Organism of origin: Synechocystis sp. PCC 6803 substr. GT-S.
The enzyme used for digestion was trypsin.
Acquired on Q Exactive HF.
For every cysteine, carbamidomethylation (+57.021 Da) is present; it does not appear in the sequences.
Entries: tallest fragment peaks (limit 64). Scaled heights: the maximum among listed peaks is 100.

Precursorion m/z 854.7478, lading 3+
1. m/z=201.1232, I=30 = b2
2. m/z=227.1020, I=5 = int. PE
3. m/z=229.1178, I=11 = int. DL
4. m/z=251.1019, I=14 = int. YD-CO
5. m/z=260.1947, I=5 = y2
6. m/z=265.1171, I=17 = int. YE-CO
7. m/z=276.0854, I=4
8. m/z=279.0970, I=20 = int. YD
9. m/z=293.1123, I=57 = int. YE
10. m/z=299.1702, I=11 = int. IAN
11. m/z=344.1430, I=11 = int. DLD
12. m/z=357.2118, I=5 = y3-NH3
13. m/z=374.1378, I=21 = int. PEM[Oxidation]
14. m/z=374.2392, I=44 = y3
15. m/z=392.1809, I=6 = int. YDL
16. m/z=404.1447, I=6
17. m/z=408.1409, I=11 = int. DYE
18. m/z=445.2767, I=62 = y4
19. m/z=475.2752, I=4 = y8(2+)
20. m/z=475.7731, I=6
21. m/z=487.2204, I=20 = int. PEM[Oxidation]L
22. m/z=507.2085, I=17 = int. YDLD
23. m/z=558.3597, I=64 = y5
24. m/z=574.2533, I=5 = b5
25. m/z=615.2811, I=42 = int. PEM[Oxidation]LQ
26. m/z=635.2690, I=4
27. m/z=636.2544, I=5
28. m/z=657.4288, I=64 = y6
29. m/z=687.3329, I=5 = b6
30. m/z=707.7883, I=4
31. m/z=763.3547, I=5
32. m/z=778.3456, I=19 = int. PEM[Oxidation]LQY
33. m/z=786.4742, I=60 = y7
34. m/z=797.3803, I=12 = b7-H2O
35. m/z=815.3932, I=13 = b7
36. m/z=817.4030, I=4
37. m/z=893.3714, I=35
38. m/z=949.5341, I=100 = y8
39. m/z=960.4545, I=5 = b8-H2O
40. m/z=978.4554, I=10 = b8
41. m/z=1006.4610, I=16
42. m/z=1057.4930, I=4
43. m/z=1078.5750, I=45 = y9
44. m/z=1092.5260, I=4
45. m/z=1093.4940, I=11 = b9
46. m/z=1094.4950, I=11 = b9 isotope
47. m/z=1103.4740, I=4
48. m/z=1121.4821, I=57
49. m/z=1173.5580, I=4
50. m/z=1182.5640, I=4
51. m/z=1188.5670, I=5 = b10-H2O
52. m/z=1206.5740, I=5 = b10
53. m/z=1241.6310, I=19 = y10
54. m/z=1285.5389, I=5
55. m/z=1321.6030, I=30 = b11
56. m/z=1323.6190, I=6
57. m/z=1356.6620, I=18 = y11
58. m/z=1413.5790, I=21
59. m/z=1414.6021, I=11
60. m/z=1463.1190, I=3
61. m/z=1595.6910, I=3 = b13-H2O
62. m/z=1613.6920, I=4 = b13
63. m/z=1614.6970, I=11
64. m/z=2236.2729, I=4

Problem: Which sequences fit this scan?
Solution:
  TVPEM[Oxidation]LQYDLDYEYEVIANLK - confident, 99%

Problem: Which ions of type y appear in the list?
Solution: y2, y3, y4, y5, y6, y7, y8, y9, y10 and y11.

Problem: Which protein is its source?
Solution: Bacterial ferritin (bfrA, P24602), residues 82 to 102.

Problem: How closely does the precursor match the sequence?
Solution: theoretical_mz=854.7489; error=-1.2 ppm.

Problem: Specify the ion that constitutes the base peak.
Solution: You are looking at y8 at m/z 949.5341, which corresponds to the last 8 residues (YEVIANLK), charge 1+.